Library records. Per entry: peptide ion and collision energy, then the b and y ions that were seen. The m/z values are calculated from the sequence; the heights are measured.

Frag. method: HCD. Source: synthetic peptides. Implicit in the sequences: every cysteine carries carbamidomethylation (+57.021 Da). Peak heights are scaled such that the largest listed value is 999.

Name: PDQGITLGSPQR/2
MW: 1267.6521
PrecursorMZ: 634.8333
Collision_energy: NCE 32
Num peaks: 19
175.119 59 y1
213.087 233 b2
303.178 11 y2
341.146 207 b3
398.167 226 b4
400.230 140 y3
487.262 90 y4
511.251 92 b5
528.793 14 y10^2
544.284 485 y5
612.299 29 b6
657.368 277 y6
725.383 16 b7
758.416 999 y7
782.404 3 b8
871.500 169 y8
928.521 487 y9
1056.580 218 y10
1171.607 268 y11

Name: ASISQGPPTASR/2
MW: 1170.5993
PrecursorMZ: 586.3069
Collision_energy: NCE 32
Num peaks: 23
159.076 56 b2
175.119 30 y1
262.151 43 y2
272.160 55 b3
314.674 100 y6^2
333.188 37 y3
343.185 11 y7^2
359.193 93 b4
407.214 23 y8^2
434.236 27 y4
450.730 27 y9^2
487.251 16 b5
507.272 11 y10^2
531.289 85 y5
544.273 30 b6
550.788 2 y11^2
628.341 582 y6
685.363 999 y7
813.421 234 y8
839.426 1 b9
900.453 478 y9
1013.537 24 y10
1100.569 3 y11

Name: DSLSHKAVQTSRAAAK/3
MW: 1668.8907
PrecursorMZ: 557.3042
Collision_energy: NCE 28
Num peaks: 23
147.113 237 y1
203.066 131 b2
218.150 57 y2
316.150 72 b3
403.182 63 b4
416.735 118 y8^2
419.725 84 b8^2
466.270 39 y9^2
483.754 94 b9^2
501.788 163 y10^2
534.278 67 b10^2
540.241 49 b5
565.836 301 y11^2
603.357 63 y6
634.365 550 y12^2
668.336 50 b6
677.881 999 y13^2
704.405 168 y7
726.881 171 b14^2
734.423 267 y14^2
739.373 37 b7
762.400 519 b15^2
832.464 99 y8

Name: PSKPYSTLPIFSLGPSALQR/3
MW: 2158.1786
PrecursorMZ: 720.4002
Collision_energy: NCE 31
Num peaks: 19
175.119 113 y1
313.187 142 b3
336.195 187 y6^2
364.706 78 y7^2
416.262 33 y3
437.737 38 b8^2
486.263 122 b9^2
487.299 50 y4
616.340 48 b11^2
671.383 539 y6
728.405 999 y7
841.489 211 y8
874.467 228 b8
875.480 100 y16^2
928.521 230 y9
1075.589 156 y10
1084.604 116 b10
1285.726 60 y12
1318.704 46 b12